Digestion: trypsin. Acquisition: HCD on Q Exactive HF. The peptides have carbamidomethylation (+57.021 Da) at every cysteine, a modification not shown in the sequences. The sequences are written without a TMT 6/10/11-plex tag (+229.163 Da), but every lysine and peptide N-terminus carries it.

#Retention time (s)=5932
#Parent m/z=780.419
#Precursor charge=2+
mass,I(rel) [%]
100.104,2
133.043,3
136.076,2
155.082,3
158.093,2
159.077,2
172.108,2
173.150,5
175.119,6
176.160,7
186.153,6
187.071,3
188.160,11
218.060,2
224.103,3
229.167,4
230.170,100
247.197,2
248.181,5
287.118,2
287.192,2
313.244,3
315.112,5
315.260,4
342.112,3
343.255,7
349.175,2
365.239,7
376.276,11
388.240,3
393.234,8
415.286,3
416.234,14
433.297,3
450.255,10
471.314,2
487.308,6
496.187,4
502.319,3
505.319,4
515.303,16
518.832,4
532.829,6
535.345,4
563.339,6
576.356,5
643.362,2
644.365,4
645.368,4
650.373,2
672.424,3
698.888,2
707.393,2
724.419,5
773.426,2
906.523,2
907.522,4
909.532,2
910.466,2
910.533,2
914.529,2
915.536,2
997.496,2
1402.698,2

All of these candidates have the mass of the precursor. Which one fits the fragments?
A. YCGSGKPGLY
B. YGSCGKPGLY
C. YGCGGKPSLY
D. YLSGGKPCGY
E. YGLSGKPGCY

Answer: E

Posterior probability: 0.99
Marked peaks: 133.04 Imm-C(cam); 136.08 Imm-Y; 230.17 whole tag; 342.11 y2+; 365.24 a1+; 393.23 b1+; 450.26 b2+; 496.19 y4+; 532.83 b6++; 535.35 a3+; 563.34 b3+; 650.37 b4+; 707.39 b5+; 910.47 y6+; 997.50 y7+